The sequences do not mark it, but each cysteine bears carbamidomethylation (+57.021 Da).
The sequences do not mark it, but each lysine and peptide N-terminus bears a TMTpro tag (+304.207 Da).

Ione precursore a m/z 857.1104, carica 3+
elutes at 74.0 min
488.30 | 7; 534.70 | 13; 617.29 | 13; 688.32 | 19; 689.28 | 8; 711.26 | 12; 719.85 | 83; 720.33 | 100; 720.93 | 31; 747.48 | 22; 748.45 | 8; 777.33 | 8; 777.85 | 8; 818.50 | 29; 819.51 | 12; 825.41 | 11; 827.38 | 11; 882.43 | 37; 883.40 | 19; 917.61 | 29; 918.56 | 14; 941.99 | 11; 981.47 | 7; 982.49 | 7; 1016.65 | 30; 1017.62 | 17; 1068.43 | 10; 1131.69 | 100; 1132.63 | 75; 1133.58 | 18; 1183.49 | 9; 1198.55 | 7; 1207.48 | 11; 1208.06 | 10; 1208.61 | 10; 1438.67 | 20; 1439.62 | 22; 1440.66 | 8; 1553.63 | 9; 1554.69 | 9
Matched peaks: 488.30 y4, 617.29 y5 +E, 688.32 y6 +A, 825.41 y7 +H, 882.43 y8 +G, 981.47 y9 +V, 1068.43 y10 +S, 534.70 y10 2+, 1183.49 y11 +D, 1438.67 y14 +PSA, 720.33 y14 2+, 1553.63 y15 +D, 777.33 y15 2+, 827.38 y16 2+ +V, 747.48 b4, 818.50 b5 +A, 917.61 b6 +V, 1016.65 b7 +V, 1131.69 b8 +D, 941.99 b16 2+, 1198.55 b21 2+, 689.28 y6 isotope, 748.45 b4 isotope, 819.51 b5 isotope, 883.40 y8 isotope, 918.56 b6 isotope, 1017.62 b7 isotope, 1132.63 b8 isotope, 1439.62 y14 isotope, 1554.69 y15 isotope
Sequences that fit:
1. LTLDAVVDPSADSVGHAENQAR 0.99
Chemical formula: C102[13C]7H178N30[15N]2O39 | Calculated monoisotopic mass: 2568.3104 Da | Source protein: Peptidase S33 tripeptidyl aminopeptidase-like C-terminal domain-containing protein (KY5_5291c, A0A291QF19) | Location: 265-286 | Species: Streptomyces formicae | Precursor neutral mass: 2568.309 Da | Residues the ladder does not order: L1-D4, P9-A11, N19-A21

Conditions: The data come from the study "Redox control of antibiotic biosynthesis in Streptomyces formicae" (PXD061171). Species of origin: Streptomyces formicae. The sample: material: whole-cell biomass; medium: SFM agar; time: 5 days growth. Proteolysis was carried out with trypsin. The measurements used Orbitrap Eclipse as the mass spectrometer and CID for fragmentation. Low-resolution MS/MS; allow 0.5 m/z on fragment masses.